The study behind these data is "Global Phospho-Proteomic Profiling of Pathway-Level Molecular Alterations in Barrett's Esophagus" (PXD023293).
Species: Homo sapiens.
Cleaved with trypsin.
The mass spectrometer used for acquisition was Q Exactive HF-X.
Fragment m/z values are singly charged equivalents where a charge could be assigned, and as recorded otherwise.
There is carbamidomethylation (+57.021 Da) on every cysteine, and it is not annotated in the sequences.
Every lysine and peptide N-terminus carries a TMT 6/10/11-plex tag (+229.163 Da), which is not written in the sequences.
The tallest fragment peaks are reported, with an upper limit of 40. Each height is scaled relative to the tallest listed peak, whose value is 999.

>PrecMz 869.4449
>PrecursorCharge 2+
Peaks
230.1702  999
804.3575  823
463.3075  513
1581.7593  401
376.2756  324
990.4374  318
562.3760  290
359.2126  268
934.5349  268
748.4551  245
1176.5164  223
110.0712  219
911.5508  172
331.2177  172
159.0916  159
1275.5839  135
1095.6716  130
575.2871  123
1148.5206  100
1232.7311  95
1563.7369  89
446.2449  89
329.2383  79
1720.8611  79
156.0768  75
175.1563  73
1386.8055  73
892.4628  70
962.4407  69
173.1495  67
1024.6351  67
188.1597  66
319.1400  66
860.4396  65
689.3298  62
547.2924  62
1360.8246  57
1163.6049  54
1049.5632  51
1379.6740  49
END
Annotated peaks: imm. W at 159.0916; intact tag at 230.1702; a1 at 331.2177; b1 at 359.2126; y1 at 376.2756; b2 at 446.2449; y2 at 463.3075; a3 at 547.2924; y3 at 562.3760; b3 at 575.2871; b4 at 689.3298; y4 at 748.4551; b5 at 804.3575; prec-H2O++ at 860.4396; y5 at 934.5349; a6 at 962.4407; b6 at 990.4374; y6 at 1049.5632; a7 at 1148.5206; y7 at 1163.6049; b7 at 1176.5164; b8 at 1275.5839; y9 at 1379.6740
Peptide: ESENDWWVSK
Chance of being right: 99%
Next best: n/a
Modifications: only the fixed ones; Calculated mass: 1736.8775 Da; Error: -1.3 ppm; Cleavages seen: 9 of 9; Protein's organism: Homo sapiens; Observed mass: 1736.875 Da; Specificity: one end was not made by the enzyme; Order not shown by the fragments: none